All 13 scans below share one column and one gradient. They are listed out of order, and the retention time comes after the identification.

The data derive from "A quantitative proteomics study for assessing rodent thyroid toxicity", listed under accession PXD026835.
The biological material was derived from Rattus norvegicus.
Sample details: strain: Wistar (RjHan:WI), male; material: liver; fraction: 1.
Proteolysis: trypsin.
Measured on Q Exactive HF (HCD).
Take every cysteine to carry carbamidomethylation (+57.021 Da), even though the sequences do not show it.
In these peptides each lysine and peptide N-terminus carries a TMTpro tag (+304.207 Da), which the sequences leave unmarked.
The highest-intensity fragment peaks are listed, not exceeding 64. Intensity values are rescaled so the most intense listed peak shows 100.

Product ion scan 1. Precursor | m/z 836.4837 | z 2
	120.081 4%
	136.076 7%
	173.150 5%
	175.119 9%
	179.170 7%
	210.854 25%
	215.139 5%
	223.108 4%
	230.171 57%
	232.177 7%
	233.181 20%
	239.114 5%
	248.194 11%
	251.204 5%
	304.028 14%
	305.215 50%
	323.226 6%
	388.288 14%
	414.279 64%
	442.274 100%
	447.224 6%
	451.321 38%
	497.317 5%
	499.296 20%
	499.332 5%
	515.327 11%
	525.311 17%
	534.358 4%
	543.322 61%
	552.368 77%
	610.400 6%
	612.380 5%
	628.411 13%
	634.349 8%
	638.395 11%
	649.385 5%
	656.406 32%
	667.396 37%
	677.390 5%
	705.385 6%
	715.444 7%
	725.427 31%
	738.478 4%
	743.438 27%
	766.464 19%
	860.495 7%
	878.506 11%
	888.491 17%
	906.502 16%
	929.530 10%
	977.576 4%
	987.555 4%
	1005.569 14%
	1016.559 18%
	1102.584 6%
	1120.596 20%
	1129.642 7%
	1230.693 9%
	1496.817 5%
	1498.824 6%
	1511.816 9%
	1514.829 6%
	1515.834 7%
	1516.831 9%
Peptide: HTLSYVDTK [99%]
Explained peaks:
b1	442.274
y2	552.368
a1	414.279
b2	543.322
intact tag	305.215
y1	451.321
y3	667.396
b3	656.406
b4-H2O	725.427
b4	743.438
b7	1120.596
y4	766.464
y6	1016.559
b5-H2O	888.491
b2-H2O	525.311
b5	906.502
b6	1005.569
a3	628.411
a2	515.327
b3-H2O	638.395
a5	878.506
y5	929.530
y8	1230.693
y7	1129.642
a4	715.444
immonium Y	136.076
b7-H2O	1102.584
y3-H2O	649.385
internal-TL	215.139
b6-H2O	987.555
a6	977.576
y2-H2O	534.358
Recorded at 47.1 min

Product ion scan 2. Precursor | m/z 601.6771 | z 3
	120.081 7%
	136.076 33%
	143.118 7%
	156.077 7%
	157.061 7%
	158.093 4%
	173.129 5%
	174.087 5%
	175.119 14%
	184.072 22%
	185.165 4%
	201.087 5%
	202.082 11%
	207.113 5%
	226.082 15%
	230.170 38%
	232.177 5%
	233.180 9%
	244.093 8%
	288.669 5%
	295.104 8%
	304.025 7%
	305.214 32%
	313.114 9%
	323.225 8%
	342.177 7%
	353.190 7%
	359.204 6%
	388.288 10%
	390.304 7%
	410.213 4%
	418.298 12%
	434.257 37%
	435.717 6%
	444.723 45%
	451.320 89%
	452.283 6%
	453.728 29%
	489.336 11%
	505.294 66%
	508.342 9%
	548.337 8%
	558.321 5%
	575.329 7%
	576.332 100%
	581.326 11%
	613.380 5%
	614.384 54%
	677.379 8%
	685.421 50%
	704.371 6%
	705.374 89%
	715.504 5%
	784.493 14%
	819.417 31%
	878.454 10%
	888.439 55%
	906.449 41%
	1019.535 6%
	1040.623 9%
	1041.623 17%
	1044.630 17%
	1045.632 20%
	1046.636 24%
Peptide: EAAENSLVAYK [99%]
Explained peaks:
b3	576.332
b4	705.374
y1	451.320
b2	505.294
b6-H2O	888.439
y2	614.384
y3	685.421
b6	906.449
b1	434.257
immonium Y	136.076
intact tag	305.214
b5	819.417
internal-NS-H2O	184.072
internal-EN-H2O	226.082
y4	784.493
internal-NS	202.082
a6	878.454
internal-EN	244.093
a3	548.337
a4	677.379
b7	1019.535
b3-H2O	558.321
internal-AE	201.087
internal-NS-CO	174.087
Recorded at 66.0 min

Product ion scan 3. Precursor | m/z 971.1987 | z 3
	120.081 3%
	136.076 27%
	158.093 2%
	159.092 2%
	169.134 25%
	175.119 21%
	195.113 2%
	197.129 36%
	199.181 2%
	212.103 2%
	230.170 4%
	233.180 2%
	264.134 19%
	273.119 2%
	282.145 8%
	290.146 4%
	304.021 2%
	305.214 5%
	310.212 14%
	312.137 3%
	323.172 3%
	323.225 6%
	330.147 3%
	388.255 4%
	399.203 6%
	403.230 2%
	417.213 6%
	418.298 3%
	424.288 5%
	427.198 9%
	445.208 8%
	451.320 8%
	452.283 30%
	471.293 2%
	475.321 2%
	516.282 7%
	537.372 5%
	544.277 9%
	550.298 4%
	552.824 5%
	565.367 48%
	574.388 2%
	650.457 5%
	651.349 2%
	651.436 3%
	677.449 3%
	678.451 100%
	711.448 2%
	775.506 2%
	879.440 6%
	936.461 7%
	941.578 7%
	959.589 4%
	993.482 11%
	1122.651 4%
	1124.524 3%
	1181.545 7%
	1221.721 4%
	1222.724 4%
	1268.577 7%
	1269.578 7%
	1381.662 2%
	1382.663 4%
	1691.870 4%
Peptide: FILPPSYVPVILSGMGGPMTFIDR [99%]
Explained peaks:
b3	678.451
b2	565.367
internal-VP	197.129
b1	452.283
immonium Y	136.076
internal-VP-CO	169.134
y1	175.119
internal-PPS-H2O	264.134
internal-PVI	310.212
y9	993.482
internal-PPSYV	544.277
internal-PPS	282.145
internal-PPSY	445.208
y12 M+1	1269.578
b6-H2O	941.578
y11	1181.545
y12	1268.577
y8	936.461
y7	879.440
intact tag	305.214
a3	650.457
a1	424.288
a2	537.372
b8 M+1	1222.724
b8	1221.721
b6	959.589
b7	1122.651
y2	290.146
y4	550.298
y13 M+1	1382.663
immonium F	120.081
internal-PMT-H2O	312.137
y10	1124.524
internal-PMT	330.147
y2-NH3	273.119
y5	651.349
y1-NH3	158.093
y13	1381.662
y3	403.230
b4	775.506
internal-GGP	212.103
internal-PP	195.113
Recorded at 127.3 min

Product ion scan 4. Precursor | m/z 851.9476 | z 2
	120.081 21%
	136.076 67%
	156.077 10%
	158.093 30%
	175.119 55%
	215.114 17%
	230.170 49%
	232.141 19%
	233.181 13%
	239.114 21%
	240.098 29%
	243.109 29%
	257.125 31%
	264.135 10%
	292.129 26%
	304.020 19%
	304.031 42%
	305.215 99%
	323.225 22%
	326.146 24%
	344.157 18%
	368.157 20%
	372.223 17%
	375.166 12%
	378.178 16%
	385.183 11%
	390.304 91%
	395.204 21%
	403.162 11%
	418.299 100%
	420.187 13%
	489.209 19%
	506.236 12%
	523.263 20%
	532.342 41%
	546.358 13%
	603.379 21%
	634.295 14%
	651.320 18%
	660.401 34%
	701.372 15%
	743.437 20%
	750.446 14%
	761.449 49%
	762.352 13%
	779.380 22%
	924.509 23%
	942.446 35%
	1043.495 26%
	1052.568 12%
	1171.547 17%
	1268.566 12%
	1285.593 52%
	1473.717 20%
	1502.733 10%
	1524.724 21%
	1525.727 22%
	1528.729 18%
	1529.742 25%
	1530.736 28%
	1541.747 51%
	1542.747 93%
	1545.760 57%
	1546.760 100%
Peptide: INQTYQQQYGR [99%]
Explained peaks:
b1	418.299
intact tag	305.215
a1	390.304
immonium Y	136.076
y1	175.119
y10	1285.593
b4	761.449
b2	532.342
y7	942.446
b3	660.401
internal-QQ	257.125
y1-NH3	158.093
internal-NQ	243.109
internal-YQ	292.129
y8	1043.495
internal-NQT-H2O	326.146
b5	924.509
y6	779.380
y3	395.204
b4-H2O	743.437
y4	523.263
y2	232.141
y5	651.320
internal-NQT	344.157
y9	1171.547
y2-NH3	215.114
y3-NH3	378.178
y5-NH3	634.295
internal-YQQ	420.187
y6-NH3	762.352
y10-NH3	1268.566
y4-NH3	506.236
b6	1052.568
internal-QQQ	385.183
internal-YQ-CO	264.135
Recorded at 46.7 min

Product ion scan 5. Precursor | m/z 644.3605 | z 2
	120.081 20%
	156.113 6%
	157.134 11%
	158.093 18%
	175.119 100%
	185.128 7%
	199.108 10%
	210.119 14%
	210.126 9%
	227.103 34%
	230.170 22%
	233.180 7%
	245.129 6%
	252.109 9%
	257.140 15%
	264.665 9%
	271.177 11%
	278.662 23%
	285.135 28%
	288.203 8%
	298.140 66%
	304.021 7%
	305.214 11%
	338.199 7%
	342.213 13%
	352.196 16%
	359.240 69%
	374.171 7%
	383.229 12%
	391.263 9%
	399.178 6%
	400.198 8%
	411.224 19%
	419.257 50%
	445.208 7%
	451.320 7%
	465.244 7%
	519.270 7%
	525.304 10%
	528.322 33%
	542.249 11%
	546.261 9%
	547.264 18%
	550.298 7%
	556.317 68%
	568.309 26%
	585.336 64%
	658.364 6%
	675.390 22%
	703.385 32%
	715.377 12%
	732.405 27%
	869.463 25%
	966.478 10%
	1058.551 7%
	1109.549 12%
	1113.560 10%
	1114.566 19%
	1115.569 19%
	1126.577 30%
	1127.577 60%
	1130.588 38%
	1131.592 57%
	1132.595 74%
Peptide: NHFPEALR [99%]
Explained peaks:
y1	175.119
y3	359.240
b2	556.317
internal-PEA	298.140
y5	585.336
b1	419.257
internal-PE	227.103
a2	528.322
b3	703.385
internal-HF	285.135
y6	732.405
y5-NH3	568.309
y7	869.463
a3	675.390
immonium F	120.081
internal-PEAL	411.224
y1-NH3	158.093
internal-HF-CO	257.140
y3-NH3	342.213
y6-NH3	715.377
intact tag	305.214
internal-AL-CO	157.134
y2-NH3	271.177
internal-PE-CO	199.108
a1	391.263
y2	288.203
internal-FPE	374.171
internal-FPEA	445.208
internal-AL	185.128
b5^2	465.244
internal-FP	245.129
Recorded at 41.0 min

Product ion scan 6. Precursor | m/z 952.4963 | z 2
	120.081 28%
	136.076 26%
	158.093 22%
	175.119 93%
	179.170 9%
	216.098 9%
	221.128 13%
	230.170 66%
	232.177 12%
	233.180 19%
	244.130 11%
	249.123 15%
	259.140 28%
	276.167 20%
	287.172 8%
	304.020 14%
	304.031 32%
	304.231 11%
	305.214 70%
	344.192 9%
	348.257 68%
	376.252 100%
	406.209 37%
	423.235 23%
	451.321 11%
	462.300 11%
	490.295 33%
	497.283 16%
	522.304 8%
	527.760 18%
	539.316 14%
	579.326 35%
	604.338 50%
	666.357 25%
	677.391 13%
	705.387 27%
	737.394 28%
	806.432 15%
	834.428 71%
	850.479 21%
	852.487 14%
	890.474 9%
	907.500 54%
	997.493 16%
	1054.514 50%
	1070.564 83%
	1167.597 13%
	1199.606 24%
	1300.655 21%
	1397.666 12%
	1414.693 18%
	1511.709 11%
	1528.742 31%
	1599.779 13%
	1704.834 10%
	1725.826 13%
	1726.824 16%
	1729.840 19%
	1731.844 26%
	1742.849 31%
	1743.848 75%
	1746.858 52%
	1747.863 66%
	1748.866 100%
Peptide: ANNTEYGLASGVFTR [99%]
Explained peaks:
b1	376.252
y1	175.119
y10	1070.564
b5	834.428
intact tag	305.214
a1	348.257
y9	907.500
b3	604.338
b7	1054.514
y3-NH3	406.209
y5	579.326
b2	490.295
y14	1528.742
y7	737.394
immonium F	120.081
y2-NH3	259.140
b4	705.387
immonium Y	136.076
y6	666.357
y11	1199.606
y3	423.235
y1-NH3	158.093
y12	1300.655
y8	850.479
y2	276.167
y13	1414.693
b6	997.493
a5	806.432
internal-FT	249.123
b8	1167.597
a4	677.391
internal-FT-CO	221.128
y13-NH3	1397.666
a2	462.300
y14-NH3	1511.709
internal-SGV	244.130
y9-NH3	890.474
internal-NT	216.098
y4	522.304
Recorded at 73.8 min

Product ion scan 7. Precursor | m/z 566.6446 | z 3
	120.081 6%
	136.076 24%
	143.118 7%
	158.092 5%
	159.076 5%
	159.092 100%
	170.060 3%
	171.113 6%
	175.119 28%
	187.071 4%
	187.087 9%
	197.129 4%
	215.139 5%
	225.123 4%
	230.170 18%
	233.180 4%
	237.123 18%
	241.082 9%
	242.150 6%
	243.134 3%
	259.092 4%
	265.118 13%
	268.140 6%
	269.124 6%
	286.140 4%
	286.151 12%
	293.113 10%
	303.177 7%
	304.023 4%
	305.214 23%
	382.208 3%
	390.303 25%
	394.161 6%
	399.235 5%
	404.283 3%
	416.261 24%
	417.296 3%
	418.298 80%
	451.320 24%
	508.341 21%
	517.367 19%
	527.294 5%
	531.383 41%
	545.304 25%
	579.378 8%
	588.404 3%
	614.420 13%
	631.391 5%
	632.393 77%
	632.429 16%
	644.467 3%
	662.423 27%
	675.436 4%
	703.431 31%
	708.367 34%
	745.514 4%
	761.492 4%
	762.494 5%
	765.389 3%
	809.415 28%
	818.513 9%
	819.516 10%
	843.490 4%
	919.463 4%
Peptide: LVDAWTYELQR [99%]
Explained peaks:
immonium W	159.092
b1	418.298
b3	632.393
y5	708.367
b4	703.431
y1	175.119
y6	809.415
y4	545.304
a1	390.303
immonium Y	136.076
y3	416.261
intact tag	305.214
b2	517.367
internal-TY-CO	237.123
internal-TY	265.118
y2-NH3	286.151
internal-YE	293.113
y2	303.177
internal-LQ	242.150
internal-TYE	394.161
internal-EL-CO	215.139
y3-NH3	399.235
internal-DA-CO	159.076
y4-H2O	527.294
y1-NH3	158.092
a4	675.436
internal-VDA	286.140
internal-EL-H2O	225.123
internal-DA	187.071
internal-EL	243.134
Recorded at 97.0 min

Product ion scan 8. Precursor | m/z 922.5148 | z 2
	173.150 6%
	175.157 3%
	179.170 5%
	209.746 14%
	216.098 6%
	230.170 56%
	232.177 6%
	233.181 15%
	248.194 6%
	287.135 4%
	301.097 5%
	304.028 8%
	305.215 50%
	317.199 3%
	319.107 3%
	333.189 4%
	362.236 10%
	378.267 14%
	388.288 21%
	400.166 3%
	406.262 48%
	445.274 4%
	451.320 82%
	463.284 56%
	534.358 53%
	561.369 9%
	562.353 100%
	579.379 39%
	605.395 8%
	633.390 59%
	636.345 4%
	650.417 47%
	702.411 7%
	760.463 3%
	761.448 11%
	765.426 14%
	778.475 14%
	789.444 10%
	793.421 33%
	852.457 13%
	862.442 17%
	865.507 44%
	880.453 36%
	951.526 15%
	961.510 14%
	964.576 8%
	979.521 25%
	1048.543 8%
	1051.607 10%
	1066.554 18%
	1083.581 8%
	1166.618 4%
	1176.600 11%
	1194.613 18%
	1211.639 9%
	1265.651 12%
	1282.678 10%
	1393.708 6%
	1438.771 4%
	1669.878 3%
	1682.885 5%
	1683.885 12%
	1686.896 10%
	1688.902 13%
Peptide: TGVACSVSQAQK [99%]
Explained peaks:
b3	562.353
y1	451.320
b4	633.390
b2	463.284
a3	534.358
intact tag	305.215
b1	406.262
y3	650.417
y5	865.507
y2	579.379
b6	880.453
b5	793.421
b7	979.521
b8	1066.554
b9	1194.613
b6-H2O	862.442
a7	951.526
a1	378.267
b7-H2O	961.510
y4	778.475
a5	765.426
a6	852.457
b10	1265.651
y4-NH3	761.448
b9-H2O	1176.600
y9	1282.678
y7	1051.607
y2-H2O	561.369
y8	1211.639
a4	605.395
b8-H2O	1048.543
y6	964.576
internal-SQ	216.098
b11	1393.708
internal-ACS-H2O	301.097
internal-SQA	287.135
a9	1166.618
y11	1438.771
b2-H2O	445.274
y4-H2O	760.463
internal-ACS	319.107
Recorded at 47.3 min

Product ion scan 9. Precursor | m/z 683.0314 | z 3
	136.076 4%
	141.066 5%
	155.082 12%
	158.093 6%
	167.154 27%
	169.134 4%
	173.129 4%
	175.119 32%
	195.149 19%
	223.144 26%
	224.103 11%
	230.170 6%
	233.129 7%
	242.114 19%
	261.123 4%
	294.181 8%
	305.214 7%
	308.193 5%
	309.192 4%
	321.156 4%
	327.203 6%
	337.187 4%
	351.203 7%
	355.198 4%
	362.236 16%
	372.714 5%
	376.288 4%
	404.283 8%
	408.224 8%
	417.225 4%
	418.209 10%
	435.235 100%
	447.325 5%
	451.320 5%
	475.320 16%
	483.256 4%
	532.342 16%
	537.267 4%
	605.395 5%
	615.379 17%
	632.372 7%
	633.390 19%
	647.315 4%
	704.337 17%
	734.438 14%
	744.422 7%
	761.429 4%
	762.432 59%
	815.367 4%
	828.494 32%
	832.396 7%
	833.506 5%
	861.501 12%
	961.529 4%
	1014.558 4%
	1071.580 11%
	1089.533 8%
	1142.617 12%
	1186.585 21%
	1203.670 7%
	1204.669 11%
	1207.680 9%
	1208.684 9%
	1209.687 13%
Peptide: GLGTEVPGSLQGPDPYR [99%]
Explained peaks:
y3	435.235
b5	762.432
y1	175.119
y11	1186.585
internal-PGS	242.114
b4	633.390
b4-H2O	615.379
y6	704.337
b2	475.320
b1	362.236
b3	532.342
a5	734.438
b6	861.501
internal-PG	155.082
internal-PGS-H2O	224.103
y3-NH3	418.209
y10	1089.533
intact tag	305.214
internal-PY-CO	233.129
b5-H2O	744.422
y7	832.396
y1-NH3	158.093
a4	605.395
a6	833.506
a2	447.325
immonium Y	136.076
y5	647.315
internal-PY	261.123
internal-PGSL	355.198
y7-NH3	815.367
y3-H2O	417.225
y2-NH3	321.156
internal-PGSLQ	483.256
Recorded at 74.8 min

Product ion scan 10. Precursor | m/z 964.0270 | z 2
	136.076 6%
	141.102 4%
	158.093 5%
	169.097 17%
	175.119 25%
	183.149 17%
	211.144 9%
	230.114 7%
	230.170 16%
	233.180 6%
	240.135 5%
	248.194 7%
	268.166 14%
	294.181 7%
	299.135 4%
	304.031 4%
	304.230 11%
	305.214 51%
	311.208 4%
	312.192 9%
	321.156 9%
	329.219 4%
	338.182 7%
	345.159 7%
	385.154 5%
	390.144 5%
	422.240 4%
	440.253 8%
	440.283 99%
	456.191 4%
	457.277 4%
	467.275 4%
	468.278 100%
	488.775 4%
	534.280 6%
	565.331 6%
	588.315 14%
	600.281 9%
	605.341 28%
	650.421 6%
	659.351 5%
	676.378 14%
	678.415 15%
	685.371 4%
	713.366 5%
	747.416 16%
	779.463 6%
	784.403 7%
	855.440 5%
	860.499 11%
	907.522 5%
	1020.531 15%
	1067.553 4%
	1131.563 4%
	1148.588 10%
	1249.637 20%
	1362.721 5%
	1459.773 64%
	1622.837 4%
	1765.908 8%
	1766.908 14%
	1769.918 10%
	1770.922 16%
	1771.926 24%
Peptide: YPITQCLAAPAVYR [99%]
Explained peaks:
b1	468.278
a1	440.283
y13	1459.773
intact tag	305.214
y5	605.341
y1	175.119
y11	1249.637
internal-PI-CO	183.149
internal-AP	169.097
y7	747.416
b3	678.415
y9	1020.531
internal-PAV	268.166
y6	676.378
y5-NH3	588.315
y8	860.499
y10	1148.588
y2-NH3	321.156
internal-PIT	312.192
internal-PITQC	600.281
internal-PI	211.144
internal-PITQ	440.253
internal-TQ	230.114
internal-CLA	345.159
y2	338.182
internal-PIT-H2O	294.181
b2	565.331
immonium Y	136.076
a3	650.421
b4	779.463
b5	907.522
y12	1362.721
internal-PITQCL	713.366
y6-NH3	659.351
internal-TQC	390.144
y1-NH3	158.093
internal-AAP	240.135
y8-NH3^2	422.240
internal-AP-CO	141.102
b6	1067.553
y10-NH3	1131.563
Recorded at 81.1 min

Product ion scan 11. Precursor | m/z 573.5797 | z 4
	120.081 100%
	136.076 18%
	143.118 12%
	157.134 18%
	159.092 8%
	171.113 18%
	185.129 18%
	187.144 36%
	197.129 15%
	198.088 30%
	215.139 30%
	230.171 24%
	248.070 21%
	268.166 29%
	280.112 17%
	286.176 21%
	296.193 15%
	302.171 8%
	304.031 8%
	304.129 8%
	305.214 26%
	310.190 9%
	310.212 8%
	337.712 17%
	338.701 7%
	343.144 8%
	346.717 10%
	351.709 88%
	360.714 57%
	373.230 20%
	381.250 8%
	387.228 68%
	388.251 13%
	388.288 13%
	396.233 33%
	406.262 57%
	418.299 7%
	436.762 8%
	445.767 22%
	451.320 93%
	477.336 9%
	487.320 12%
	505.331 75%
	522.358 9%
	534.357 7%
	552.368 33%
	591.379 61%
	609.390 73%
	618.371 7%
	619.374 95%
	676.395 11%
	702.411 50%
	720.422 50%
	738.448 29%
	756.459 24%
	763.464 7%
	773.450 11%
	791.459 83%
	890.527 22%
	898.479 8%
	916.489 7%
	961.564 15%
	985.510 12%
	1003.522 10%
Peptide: TVNTAVALTLSCFGTK [99%]
Explained peaks:
immonium F	120.081
b3	619.374
y1	451.320
b5	791.459
b2	505.331
y3	609.390
a3	591.379
b1	406.262
b4	720.422
b4-H2O	702.411
internal-LT-CO	187.144
y2	552.368
internal-LT	215.139
y4-H2O	738.448
internal-ALT-H2O	268.166
intact tag	305.214
y4	756.459
b6	890.527
internal-ALT	286.176
internal-SC	248.070
internal-AV	171.113
internal-AL-CO	157.134
internal-AL	185.129
b7	961.564
y3-H2O^2	296.193
internal-LT-H2O	197.129
internal-AV-CO	143.118
y6-H2O	985.510
b2-H2O	487.320
b5-H2O	773.450
y6	1003.522
a2	477.336
y5-H2O	898.479
internal-TLS	302.171
a5	763.464
y2-H2O	534.357
y5	916.489
Recorded at 103.8 min

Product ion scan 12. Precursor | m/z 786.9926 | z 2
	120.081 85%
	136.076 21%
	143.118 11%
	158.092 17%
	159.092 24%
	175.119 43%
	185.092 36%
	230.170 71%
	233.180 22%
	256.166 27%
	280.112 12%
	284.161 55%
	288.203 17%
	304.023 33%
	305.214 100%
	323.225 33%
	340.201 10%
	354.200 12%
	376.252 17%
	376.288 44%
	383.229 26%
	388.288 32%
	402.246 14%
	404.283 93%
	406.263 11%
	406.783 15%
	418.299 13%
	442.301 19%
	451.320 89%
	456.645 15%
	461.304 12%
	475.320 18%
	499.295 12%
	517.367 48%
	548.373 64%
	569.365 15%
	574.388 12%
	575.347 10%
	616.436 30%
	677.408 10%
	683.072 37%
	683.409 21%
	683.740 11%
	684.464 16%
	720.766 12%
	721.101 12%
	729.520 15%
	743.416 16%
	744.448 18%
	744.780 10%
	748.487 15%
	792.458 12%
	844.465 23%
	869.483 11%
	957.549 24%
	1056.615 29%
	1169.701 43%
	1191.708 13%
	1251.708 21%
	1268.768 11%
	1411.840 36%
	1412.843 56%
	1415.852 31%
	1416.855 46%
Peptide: VIVLTAAAQGIGR [99%]
Explained peaks:
intact tag	305.214
b1	404.283
b2	517.367
a1	376.288
y12	1169.701
y1	175.119
b3	616.436
y11	1056.615
y10	957.549
y9	844.465
y1-NH3	158.092
y8	743.416
b4	729.520
y4	402.246
Recorded at 86.1 min

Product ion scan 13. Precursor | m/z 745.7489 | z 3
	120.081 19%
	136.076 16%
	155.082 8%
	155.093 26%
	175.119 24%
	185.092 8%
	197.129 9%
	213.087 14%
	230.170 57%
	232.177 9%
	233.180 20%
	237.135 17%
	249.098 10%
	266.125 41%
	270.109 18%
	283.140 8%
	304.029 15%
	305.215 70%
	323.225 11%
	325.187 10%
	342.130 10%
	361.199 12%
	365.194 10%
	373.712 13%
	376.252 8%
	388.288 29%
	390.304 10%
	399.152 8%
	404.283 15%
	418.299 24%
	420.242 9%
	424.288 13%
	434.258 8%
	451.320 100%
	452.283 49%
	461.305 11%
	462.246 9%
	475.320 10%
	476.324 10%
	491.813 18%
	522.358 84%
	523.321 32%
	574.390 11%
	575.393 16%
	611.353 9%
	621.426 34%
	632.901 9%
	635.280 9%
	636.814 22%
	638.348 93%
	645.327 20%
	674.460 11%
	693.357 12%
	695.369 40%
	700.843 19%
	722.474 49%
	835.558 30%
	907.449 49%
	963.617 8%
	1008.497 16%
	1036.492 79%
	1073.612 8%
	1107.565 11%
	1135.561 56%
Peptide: FADGPDEVHQLTVAK [99%]
Explained peaks:
y1	451.320
b3	638.348
y2	522.358
b7	1036.492
intact tag	305.215
b8	1135.561
y4	722.474
b1	452.283
b6	907.449
internal-HQ	266.125
b4	695.369
y3	621.426
b2	523.321
y5	835.558
b9^2	636.814
immonium F	120.081
b10^2	700.843
internal-DGP	270.109
internal-VH	237.135
a7	1008.497
internal-PD	213.087
a1	424.288
a8	1107.565
internal-PDE	342.130
internal-VHQ	365.194
internal-GP	155.082
internal-PD-CO	185.092
y6	963.617
internal-GPDE	399.152
Recorded at 72.3 min